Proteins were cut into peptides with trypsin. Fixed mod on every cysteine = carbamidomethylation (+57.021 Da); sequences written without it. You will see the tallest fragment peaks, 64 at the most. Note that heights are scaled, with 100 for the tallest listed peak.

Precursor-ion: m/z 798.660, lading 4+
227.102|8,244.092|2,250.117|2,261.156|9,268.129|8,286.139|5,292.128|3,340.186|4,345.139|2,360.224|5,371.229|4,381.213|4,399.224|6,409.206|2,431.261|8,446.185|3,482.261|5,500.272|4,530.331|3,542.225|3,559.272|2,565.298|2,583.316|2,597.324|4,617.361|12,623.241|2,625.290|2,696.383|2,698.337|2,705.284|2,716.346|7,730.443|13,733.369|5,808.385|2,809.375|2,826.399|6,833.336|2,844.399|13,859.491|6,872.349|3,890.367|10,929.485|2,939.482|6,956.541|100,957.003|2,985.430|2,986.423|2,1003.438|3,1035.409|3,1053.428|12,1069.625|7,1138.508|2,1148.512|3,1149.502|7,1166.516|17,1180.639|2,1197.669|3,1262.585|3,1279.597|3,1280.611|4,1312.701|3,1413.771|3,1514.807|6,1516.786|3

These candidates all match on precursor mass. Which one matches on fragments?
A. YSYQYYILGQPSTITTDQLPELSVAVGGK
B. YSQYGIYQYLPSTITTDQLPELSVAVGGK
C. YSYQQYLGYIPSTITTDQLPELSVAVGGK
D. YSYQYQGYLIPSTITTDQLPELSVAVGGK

D: YSYQYQGYLIPSTITTDQLPELSVAVGGK.

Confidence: 99%
Fragment ions:
227.102 int PE
244.092 int DQ
261.156 y(3)
268.129 int PST-H2O
286.139 int PST
292.128 int YQ
340.186 int LPE
345.139 int TDQ
360.224 y(4)
371.229 int LSVA
399.224 int IPST
431.261 y(5)
446.185 int TTDQ
500.272 int PSTIT
530.331 y(6)
542.225 b(4)
597.324 int PELSVA
617.361 y(7)
705.284 b(5)
730.443 y(8)
833.336 b(6)
859.491 y(9)
872.349 b(7)-H2O
890.367 b(7)
956.541 y(10)
957.003 y(19) 2+
1035.409 b(8)-H2O
1053.428 b(8)
1069.625 y(11)
1148.512 b(9)-H2O
1166.516 b(9)
1197.669 y(12)
1262.585 b(10)-NH3
1279.597 b(10)
1280.611 b(10) isotope
1312.701 y(13)
1413.771 y(14)
1514.807 y(15)